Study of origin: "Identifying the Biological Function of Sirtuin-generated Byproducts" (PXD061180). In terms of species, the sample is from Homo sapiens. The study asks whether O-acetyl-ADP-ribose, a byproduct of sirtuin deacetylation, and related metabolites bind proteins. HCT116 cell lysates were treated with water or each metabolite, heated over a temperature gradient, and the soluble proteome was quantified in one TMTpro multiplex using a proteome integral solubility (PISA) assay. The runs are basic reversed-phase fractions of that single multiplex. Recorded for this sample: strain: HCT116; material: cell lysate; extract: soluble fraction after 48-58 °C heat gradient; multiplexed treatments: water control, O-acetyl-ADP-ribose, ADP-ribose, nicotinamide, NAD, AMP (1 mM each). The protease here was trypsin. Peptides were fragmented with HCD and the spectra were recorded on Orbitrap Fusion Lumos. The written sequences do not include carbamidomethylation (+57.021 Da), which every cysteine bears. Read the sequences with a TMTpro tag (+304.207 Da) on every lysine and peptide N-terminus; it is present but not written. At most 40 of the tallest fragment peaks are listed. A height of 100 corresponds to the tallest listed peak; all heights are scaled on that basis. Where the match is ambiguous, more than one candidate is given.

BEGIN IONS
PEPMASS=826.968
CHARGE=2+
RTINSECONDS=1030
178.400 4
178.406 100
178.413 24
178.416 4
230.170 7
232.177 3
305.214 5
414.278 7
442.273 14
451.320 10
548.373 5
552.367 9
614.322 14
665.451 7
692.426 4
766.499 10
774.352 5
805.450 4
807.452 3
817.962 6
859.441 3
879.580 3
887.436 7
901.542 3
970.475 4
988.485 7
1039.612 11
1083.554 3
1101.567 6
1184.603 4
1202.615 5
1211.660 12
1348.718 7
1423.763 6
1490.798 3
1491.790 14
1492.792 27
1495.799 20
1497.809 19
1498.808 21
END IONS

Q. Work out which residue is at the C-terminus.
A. Lysine (K)

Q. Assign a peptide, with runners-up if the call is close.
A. {"HGDCLTLTK": 0.99}

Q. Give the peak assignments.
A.
cleaved tag	305.214
a1	414.278
b1	442.273
y1	451.320
y2	552.367
b3	614.322
y3	665.451
y4	766.499
b4	774.352
prec-H2O²⁺	817.962
a5	859.441
y5	879.580
b5	887.436
b6-H2O	970.475
b6	988.485
y6	1039.612
b7-H2O	1083.554
b7	1101.567
b8-H2O	1184.603
b8	1202.615
y8	1211.660

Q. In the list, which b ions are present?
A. b1, b3, b4, b5, b6, b7 and b8.